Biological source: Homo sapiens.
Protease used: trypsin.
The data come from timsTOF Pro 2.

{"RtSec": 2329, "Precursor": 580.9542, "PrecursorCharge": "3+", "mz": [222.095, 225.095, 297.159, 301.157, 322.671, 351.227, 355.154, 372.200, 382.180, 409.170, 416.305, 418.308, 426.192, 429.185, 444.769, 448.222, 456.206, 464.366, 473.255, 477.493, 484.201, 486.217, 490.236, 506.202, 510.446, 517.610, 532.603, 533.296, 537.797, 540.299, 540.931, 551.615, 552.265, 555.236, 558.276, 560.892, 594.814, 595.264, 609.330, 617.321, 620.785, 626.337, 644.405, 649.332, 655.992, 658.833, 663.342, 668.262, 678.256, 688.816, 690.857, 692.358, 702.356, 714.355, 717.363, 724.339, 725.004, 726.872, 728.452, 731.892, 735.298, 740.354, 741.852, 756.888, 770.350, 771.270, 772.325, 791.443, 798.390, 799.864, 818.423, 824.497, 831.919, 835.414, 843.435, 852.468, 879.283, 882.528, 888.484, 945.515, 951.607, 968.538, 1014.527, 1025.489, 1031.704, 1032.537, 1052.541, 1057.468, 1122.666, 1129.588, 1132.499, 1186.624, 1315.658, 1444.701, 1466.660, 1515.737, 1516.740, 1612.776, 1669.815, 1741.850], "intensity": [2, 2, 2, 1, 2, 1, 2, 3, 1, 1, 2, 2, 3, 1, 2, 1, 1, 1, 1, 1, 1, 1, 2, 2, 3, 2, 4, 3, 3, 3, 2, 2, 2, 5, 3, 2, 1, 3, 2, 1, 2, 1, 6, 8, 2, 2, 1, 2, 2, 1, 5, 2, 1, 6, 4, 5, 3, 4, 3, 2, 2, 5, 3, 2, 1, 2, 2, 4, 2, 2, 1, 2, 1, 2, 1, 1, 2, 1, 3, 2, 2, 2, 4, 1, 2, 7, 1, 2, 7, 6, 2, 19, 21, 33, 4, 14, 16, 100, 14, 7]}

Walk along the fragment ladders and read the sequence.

Precursor at m/z 580.9542 and 3+, hence neutral mass 1739.841 Da.

Start at 19.018 (water plus a proton) and follow the y series from the C-terminus:
y 416.305: +397.287 = an unread stretch
y 644.405: +228.100 = perhaps D + L/I, or E + V, or M + P, or N + N (order unknown)
y 791.443: +147.038 = M(+15.99)
y 888.484: +97.041 = P
y 945.515: +57.031 = G
y 1032.537: +87.022 = S
y 1129.588: +97.051 = P
y 1186.624: +57.036 = G
y 1315.658: +129.034 = E
y 1444.701: +129.043 = E
y 1515.737: +71.036 = A
y 1612.776: +97.039 = P
y 1669.815: +57.039 = G
What is left from the last y ion to MH+: 71.03 = A

Start at 1.007 (a proton) and follow the b series from the N-terminus:
b 297.159: +296.152 = an unread stretch
b 426.192: +129.033 = E
b 555.236: +129.044 = E

These singly charged ions give only part of the sequence: AGPAEEGPSGPM[+15.9949]<228.100><397.287>.

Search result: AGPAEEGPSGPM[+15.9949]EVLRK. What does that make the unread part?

- EV: calculated 228.111, observed 228.100
- LRK: calculated 397.280, observed 397.287
Its calculated mass is 1739.851 Da, and the precursor gives 1739.841.

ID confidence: 99%
Annotation: b4 297.159; y3 416.305; b5 426.192; y8^2+ 473.255; int(PAEEG) 484.201; b6 555.236; y5 644.405; y12-H2O^2+ 649.332; y13-NH3^2+ 714.355; y6 791.443; y15-NH3^2+ 798.390; y7-CH4SO 824.497; y16^2+ 835.414; y7 888.484; y8 945.515; y9-H2O 1014.527; y9 1032.537; y10 1129.588; y11 1186.624; y12 1315.658; y13 1444.701; y14 1515.737; y14 13C 1516.740; y15 1612.776; y16 1669.815